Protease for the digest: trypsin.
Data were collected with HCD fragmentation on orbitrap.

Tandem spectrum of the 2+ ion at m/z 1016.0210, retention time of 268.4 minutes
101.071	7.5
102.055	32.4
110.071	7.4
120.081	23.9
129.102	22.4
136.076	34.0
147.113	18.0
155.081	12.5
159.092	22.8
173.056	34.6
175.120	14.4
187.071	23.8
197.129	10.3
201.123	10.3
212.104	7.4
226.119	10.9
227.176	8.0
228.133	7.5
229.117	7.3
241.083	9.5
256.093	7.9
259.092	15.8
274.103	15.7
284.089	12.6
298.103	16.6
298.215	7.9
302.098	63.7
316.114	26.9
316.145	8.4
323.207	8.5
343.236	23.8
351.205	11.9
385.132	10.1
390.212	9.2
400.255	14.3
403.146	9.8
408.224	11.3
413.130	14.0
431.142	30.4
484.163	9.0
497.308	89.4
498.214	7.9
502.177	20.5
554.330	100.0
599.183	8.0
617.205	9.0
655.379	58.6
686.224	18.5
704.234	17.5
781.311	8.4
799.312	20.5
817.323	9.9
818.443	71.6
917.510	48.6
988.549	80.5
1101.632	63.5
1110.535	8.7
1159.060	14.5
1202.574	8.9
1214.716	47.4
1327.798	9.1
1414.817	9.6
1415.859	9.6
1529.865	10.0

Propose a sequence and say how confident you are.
{"DGEEADSLLLAVYTGPGPVK": "99%"}

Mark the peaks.
* 102.055 = E immonium
* 129.102 = y1-H2O
* 136.076 = Y immonium
* 147.113 = y1
* 155.081 = int GP
* 173.056 = b2
* 187.071 = int GE
* 197.129 = int PV
* 201.123 = int SL
* 212.104 = int GPG
* 227.176 = int LL
* 241.083 = int EE-H2O
* 259.092 = int EE
* 274.103 = a3
* 284.089 = b3-H2O
* 298.103 = int GEE-H2O
* 298.215 = int LLA
* 302.098 = b3
* 316.114 = int GEE
* 343.236 = y3
* 351.205 = int PGPV
* 400.255 = y4
* 403.146 = a4
* 413.130 = b4-H2O
* 431.142 = b4
* 484.163 = b5-H2O
* 497.308 = y5
* 502.177 = b5
* 554.330 = y6
* 617.205 = b6
* 655.379 = y7
* 686.224 = b7-H2O
* 704.234 = b7
* 799.312 = b8-H2O
* 817.323 = b8
* 818.443 = y8
* 917.510 = y9
* 988.549 = y10
* 1101.632 = y11
* 1214.716 = y12
* 1327.798 = y13
* 1529.865 = y15

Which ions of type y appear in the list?
y1, y3, y4, y5, y6, y7, y8, y9, y10, y11, y12, y13 and y15.

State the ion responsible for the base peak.
Assignment for m/z 554.330: y6, i.e. the last 6 residues (GPGPVK), charge 1+.

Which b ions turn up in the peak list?
b2, b3, b4, b5, b6, b7 and b8.

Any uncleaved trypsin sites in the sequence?
None.